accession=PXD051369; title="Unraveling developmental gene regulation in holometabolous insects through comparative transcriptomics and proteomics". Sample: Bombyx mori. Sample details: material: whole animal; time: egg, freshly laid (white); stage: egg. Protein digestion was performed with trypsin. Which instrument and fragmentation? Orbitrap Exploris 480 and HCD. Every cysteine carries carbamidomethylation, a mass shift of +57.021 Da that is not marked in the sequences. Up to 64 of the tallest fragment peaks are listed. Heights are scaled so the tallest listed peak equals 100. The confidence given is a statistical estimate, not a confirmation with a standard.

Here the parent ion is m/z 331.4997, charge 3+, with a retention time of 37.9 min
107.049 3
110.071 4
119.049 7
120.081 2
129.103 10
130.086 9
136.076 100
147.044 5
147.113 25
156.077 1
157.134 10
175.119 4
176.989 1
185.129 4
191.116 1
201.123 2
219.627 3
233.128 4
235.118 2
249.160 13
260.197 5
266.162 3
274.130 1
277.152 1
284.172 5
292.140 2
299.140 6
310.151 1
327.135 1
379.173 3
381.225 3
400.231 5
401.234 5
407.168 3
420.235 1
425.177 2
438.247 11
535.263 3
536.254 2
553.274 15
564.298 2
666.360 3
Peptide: YYIDGPHK [99%]
Molecular formula: C47H65N11O13 | Calculated mass: 991.4763 Da | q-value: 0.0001 | Protein match: Strictosidine synthase conserved region domain-containing protein (A0A8R2APC6) | Position in protein: 254-261 | Protein's organism: Bombyx mori | Neutral mass: 991.477 Da
Fragment annotation:
107.049 3 unknown
110.071 4 imm H
119.049 7 unknown
120.081 2 unknown
129.103 10 y1-H2O
130.086 9 y1-NH3
136.076 100 imm Y
147.044 5 unknown
147.113 25 y1
156.077 1 unknown
157.134 10 unknown
175.119 4 unknown
176.989 1 unknown
185.129 4 unknown
191.116 1 y3++
201.123 2 unknown
219.627 3 y4++
233.128 4 unknown
235.118 2 int(PH)
249.160 13 unknown
260.197 5 unknown
266.162 3 y2-H2O
274.130 1 unknown
277.152 1 unknown
284.172 5 y2
292.140 2 int(GPH)
299.140 6 a2
310.151 1 unknown
327.135 1 b2
379.173 3 unknown
381.225 3 y3
400.231 5 unknown
401.234 5 unknown
407.168 3 int(DGPH)
420.235 1 y4-H2O
425.177 2 unknown
438.247 11 y4
535.263 3 y5-H2O
536.254 2 unknown
553.274 15 y5
564.298 2 unknown
666.360 3 y6